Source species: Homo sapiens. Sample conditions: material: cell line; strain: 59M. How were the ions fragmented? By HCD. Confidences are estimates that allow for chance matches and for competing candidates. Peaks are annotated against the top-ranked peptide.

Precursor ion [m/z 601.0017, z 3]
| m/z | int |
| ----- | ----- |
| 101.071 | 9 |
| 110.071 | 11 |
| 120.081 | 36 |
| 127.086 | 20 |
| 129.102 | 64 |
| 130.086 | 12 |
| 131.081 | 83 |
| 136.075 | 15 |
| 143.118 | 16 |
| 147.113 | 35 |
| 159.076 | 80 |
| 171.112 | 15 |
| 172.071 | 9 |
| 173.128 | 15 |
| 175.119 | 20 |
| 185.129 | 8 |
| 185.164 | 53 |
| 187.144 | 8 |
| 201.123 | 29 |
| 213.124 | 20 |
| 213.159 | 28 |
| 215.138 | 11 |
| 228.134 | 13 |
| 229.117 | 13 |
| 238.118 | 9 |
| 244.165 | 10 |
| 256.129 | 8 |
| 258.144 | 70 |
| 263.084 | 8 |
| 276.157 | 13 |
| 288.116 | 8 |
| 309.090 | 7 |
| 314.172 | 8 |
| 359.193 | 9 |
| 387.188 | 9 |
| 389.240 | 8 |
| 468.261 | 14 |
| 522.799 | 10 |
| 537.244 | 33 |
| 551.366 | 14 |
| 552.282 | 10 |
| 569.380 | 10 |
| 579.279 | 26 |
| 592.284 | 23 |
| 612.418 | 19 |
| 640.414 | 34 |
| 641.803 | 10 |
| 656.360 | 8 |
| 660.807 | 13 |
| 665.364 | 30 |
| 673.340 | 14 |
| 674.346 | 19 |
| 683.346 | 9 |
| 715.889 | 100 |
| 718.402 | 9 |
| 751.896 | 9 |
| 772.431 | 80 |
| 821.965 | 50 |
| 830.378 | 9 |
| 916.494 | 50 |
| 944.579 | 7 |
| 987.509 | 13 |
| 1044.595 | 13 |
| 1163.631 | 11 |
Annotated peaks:
  147.11 y1
  276.16 y2
  389.24 y3
  718.40 y6
  916.49 y8
  1044.60 y9
  522.80 y9(2+)
  665.36 y12(2+)
  715.89 y13(2+)
  772.43 y14(2+)
  821.97 y15(2+)
  159.08 b2
  258.14 b3
  129.10 y1-H2O
  130.09 y1-NH3
  656.36 y12-H2O(2+)
  131.08 a2
  143.12 int. AV-CO
  171.11 int. AV
  173.13 int. LS-CO
  185.16 int. VI-CO
  187.14 int. IT-CO
  201.12 int. LS
  213.16 int. VI
  215.14 int. IT
  288.12 int. TEG
  387.19 int. TEGV
Hits:
  SAVITEGVKPTLSELEK 99%
PTMs: none
Formula: C79H137N19O28
Backbone bonds with an ion: 10 of 16
From protein: Transcription elongation factor SPT5 (SUPT5H, O00267)
Position in protein: 379-395
Species: Homo sapiens
Precursor neutral mass: 1799.983 Da
Order not shown by the fragments: S1-A2, E6-V8, P10-T11, L12-E14